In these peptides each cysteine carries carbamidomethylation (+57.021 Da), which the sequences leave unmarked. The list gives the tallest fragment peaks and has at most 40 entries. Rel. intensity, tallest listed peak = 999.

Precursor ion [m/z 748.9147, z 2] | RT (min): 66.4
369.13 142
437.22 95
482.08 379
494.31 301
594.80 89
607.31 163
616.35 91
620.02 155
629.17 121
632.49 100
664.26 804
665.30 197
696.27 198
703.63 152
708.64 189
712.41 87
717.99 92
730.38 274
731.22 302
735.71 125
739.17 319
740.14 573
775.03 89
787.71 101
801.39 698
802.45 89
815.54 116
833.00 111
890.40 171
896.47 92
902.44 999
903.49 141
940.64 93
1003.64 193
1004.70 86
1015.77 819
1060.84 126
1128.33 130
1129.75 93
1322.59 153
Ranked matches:
1. (+27.99)-VLQILTHGIGFDR: 85%
2. other: 15%
PTMs: formylation on the N-terminus
Chemical formula: C68H109N19O19
Share of listed intensity explained: 73%
Bond coverage: 10 of 12
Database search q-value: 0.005
Precursor neutral mass: 1495.815 Da
Fragment ions:
369.13	b3
437.22	y3
482.08	b4
494.31	y4
607.31	y5
620.02	y11-H2O++
629.17	y11++
664.26	y6
665.30	y6 isotope
696.27	b6
740.14	precursor-H2O++
801.39	y7
802.45	y7 isotope
815.54	b7-H2O
890.40	b8
902.44	y8
903.49	y8 isotope
1003.64	b9
1004.70	b9 isotope
1015.77	y9
1128.33	y10
1322.59	b12

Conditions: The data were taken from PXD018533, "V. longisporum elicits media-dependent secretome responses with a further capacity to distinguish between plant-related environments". Material from Verticillium longisporum was analysed. Experimental condition: strain: Vl43; material: culture supernatant (exoproteome); medium: simulated xylem medium; time: 4 days in test medium after 4 days pre-culture. Protease used: trypsin. Spectra from LTQ Orbitrap Velos, fragmentation method CID. Expect fragment mass errors of up to 0.5 m/z.